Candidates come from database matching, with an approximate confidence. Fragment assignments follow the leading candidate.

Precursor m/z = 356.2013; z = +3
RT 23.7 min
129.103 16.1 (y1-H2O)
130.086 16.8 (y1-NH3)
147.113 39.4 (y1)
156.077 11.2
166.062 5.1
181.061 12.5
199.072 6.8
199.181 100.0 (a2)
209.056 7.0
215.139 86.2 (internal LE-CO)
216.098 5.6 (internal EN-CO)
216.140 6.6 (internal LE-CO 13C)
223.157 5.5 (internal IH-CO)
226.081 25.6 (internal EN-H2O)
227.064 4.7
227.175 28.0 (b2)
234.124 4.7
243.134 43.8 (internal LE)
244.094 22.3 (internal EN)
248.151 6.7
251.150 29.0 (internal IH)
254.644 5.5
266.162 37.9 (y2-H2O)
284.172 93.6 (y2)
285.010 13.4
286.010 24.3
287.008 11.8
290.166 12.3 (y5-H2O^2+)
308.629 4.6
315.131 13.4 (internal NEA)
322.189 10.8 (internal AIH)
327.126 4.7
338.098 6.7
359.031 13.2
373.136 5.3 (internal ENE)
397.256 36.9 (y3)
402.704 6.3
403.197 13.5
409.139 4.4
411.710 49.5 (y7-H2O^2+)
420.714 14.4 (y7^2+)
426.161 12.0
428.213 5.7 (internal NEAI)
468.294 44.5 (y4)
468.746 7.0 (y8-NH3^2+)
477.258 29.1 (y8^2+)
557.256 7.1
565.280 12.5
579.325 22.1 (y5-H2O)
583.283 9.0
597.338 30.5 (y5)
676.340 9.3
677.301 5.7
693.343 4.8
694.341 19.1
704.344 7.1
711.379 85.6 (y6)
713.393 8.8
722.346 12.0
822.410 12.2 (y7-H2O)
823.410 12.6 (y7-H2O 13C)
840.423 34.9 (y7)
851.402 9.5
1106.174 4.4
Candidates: {"LLENEAIHK": "99%"}
Modified residues: none | Molecular formula: C47H79N13O15 | Precursor mass error: +0.2 ppm | Share of listed intensity explained: 77% | Cleavages seen: 8 of 8 | Neutral mass: 1065.582 Da

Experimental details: In terms of species, the sample is from Dicentrarchus labrax. Experimental condition: material: blood serum. Proteolysis: trypsin. Acquired on Orbitrap Exploris 480.